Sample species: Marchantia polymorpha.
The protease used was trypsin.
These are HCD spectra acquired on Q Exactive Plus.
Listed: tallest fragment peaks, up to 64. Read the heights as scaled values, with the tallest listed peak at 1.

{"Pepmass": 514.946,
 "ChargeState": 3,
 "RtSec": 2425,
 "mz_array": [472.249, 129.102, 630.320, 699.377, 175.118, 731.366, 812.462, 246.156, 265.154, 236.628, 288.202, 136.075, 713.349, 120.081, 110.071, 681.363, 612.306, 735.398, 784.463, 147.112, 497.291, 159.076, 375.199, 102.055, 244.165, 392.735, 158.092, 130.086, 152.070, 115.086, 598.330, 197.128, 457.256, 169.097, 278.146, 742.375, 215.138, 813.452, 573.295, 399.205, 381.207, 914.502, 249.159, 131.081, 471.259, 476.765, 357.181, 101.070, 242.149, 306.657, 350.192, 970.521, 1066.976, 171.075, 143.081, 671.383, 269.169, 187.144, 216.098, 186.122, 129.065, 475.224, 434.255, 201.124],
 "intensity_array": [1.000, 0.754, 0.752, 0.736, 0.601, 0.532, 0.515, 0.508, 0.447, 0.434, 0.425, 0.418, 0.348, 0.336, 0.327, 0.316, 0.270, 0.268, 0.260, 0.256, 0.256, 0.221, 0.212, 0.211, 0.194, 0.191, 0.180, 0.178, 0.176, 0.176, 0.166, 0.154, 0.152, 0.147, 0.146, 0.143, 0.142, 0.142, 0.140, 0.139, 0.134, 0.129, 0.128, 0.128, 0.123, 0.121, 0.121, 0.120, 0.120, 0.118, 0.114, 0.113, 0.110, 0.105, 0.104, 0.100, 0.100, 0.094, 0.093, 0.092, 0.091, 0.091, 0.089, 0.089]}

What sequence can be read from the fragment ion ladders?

For the precursor at m/z 514.946 in charge state 3+, the neutral mass is 1541.816 Da.

y series (read from the C-terminus; start 19.018, water plus a proton):
y1 175.118: +156.100 = R
y2 246.156: +71.038 = A
y3 375.199: +129.043 = E
y4 472.249: +97.050 = P
y5 573.295: +101.046 = T
y6 630.320: +57.025 = G
y7 731.366: +101.046 = T
Last y ion to MH+: 811.46 = an unread stretch

b series, N-terminal end first, starting from the mass of a proton (1.007):
b2 143.081: +142.074 = perhaps A + A
b? 598.330: +455.249 = an unread stretch
b? 699.377: +101.047 = T
b? 812.462: +113.085 = L/I
b? 970.521: +158.059 = a gap that fits A + S, or G + T (order open)

So far the sequence reads {142.074}{455.249}TLTGTPEAR, with masses in place of the unread parts. I and L are not distinguished.

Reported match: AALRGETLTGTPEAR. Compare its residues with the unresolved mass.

142.074 = AA (calculated 142.074)
455.249 = LRGE (calculated 455.249)
Whole peptide: calculated 1541.816 Da, measured 1541.816.

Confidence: 0.99
Peak annotations:
y4	472.25
y6	630.32
b7	699.38
y1	175.12
y7	731.37
b8	812.46
y2	246.16
y4(2+)	236.63
y7-18	713.35
b7-18	681.36
y6-18	612.31
a8	784.46
internal TG	159.08
y3	375.20
imm(E)	102.06
y1-17	158.09
a2	115.09
b6	598.33
internal TL-18	197.13
b9(2+)	457.26
y5-18(2+)	278.15
internal TL	215.14
y5	573.30
internal TG-28	131.08
b10-18(2+)	476.77
y7-18(2+)	357.18
y6-18(2+)	306.66
b7(2+)	350.19
b10	970.52
b2	143.08
a7	671.38
internal TL-28	187.14